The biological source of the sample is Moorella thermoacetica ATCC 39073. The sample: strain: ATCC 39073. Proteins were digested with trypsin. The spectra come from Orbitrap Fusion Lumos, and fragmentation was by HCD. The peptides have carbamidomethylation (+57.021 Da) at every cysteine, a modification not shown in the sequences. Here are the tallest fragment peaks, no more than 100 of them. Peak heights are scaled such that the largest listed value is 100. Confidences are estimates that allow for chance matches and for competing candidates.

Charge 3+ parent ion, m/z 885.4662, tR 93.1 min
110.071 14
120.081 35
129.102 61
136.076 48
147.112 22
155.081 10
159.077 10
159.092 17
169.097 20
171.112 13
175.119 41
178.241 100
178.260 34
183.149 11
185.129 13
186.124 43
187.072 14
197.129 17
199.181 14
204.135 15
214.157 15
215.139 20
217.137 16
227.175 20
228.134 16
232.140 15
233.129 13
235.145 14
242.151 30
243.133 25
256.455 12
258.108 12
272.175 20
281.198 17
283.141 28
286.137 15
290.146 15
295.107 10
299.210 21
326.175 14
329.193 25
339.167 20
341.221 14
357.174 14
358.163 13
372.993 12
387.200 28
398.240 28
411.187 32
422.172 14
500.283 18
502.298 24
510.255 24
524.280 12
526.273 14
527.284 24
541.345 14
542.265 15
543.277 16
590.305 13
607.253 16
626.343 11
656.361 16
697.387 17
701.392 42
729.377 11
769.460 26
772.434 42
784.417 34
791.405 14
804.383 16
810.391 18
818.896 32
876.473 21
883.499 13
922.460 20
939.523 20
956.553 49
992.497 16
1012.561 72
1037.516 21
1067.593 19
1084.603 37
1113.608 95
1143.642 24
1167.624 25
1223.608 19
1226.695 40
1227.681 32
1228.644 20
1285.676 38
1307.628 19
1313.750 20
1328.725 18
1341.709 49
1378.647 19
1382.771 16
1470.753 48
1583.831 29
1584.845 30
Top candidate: QIDAVVASNDSTAGGAIQALAAQNLAGK (0.99)
Modifications: none
Elemental formula: C111H188N34O41
Precursor mass error: +3.6 ppm
Intensity explained: 26%
Bond coverage: 14 of 27
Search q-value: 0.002
Precursor neutral mass: 2653.377 Da
Ion assignments:
| m/z | ion |
|---|---|
| 129.102 | y1-18 |
| 956.553 | y10 |
| 186.124 | y2-18 |
| 701.392 | y7 |
| 772.434 | y8 |
| 1084.603 | y11 |
| 784.417 | b8 |
| 411.187 | b4-17 |
| 242.151 | b2 |
| 510.255 | b5-17 |
| 527.284 | b5 |
| 502.298 | y5 |
| 147.112 | y1 |
| 939.523 | y10-17 |
| 339.167 | b3-18 |
| 1067.593 | y11-17 |
| 697.387 | b7 |
| 1382.771 | y15 |
| 286.137 | internal DAV |
| 204.135 | y2 |
| 214.157 | a2 |
| 357.174 | b3 |
| 626.343 | b6 |